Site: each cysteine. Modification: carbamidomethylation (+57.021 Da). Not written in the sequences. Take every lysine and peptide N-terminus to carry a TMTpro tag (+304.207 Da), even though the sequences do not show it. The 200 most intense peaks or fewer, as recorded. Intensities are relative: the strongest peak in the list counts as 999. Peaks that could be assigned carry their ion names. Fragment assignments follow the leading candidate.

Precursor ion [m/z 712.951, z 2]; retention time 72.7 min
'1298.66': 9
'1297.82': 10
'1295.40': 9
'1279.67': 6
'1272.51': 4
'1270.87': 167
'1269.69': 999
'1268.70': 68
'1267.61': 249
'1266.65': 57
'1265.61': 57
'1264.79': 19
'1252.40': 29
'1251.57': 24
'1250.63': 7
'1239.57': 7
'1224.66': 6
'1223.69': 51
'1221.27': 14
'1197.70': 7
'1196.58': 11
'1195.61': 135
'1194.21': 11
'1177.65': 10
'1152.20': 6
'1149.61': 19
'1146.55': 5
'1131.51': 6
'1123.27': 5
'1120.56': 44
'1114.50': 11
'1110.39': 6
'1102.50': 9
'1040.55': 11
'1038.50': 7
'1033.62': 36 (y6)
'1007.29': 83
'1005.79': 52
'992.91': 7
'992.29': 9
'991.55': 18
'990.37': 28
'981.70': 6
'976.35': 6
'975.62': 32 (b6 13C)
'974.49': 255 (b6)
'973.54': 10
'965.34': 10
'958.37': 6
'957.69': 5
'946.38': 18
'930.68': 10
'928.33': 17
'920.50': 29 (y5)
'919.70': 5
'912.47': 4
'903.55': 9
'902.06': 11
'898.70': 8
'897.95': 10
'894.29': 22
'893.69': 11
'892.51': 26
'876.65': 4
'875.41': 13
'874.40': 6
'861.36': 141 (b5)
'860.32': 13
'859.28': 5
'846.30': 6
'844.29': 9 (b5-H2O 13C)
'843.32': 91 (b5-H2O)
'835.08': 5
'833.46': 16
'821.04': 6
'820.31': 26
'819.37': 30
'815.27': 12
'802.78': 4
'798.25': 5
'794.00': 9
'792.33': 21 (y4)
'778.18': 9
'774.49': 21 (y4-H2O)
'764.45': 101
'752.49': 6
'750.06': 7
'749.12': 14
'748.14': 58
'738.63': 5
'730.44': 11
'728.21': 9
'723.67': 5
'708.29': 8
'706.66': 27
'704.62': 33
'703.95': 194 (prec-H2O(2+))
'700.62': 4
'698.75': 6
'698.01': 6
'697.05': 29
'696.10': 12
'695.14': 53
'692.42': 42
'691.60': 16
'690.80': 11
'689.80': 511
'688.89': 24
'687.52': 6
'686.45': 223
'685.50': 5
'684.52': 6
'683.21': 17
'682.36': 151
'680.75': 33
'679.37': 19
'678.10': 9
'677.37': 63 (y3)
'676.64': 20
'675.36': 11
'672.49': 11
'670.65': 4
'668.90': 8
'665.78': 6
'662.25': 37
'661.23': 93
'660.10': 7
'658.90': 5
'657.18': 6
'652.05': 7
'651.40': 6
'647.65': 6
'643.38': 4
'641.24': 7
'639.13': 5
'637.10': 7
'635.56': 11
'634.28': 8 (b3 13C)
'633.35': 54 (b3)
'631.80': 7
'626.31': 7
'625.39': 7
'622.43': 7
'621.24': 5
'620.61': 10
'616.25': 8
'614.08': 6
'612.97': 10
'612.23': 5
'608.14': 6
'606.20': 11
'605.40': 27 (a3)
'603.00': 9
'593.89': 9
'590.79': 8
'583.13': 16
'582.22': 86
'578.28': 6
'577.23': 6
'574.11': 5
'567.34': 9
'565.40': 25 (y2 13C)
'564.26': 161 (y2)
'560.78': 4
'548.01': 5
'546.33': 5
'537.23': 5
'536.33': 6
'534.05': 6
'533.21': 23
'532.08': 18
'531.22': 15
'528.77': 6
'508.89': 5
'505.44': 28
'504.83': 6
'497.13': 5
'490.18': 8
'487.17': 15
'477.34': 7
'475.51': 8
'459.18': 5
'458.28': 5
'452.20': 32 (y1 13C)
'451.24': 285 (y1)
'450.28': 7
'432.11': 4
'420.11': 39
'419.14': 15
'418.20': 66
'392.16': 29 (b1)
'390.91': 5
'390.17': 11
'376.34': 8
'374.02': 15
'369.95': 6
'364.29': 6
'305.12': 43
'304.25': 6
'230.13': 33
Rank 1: SIQDLIK, strong
Monoisotopic mass: 1423.8896 Da
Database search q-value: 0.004
From protein: E3 ubiquitin-protein ligase UBR3 (UBR3, Q6ZT12)
Position in protein: 1391-1397
Neutral mass: 1423.887 Da
Order not fixed by the main ion series: none

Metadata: The sample was prepared from Homo sapiens. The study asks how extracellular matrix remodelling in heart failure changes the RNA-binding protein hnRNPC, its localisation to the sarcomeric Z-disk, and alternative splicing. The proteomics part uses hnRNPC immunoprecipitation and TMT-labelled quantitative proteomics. Peptides were generated by digestion with trypsin. Acquired on Orbitrap Fusion Lumos with CID. Fragment m/z values are accurate only to about 0.5.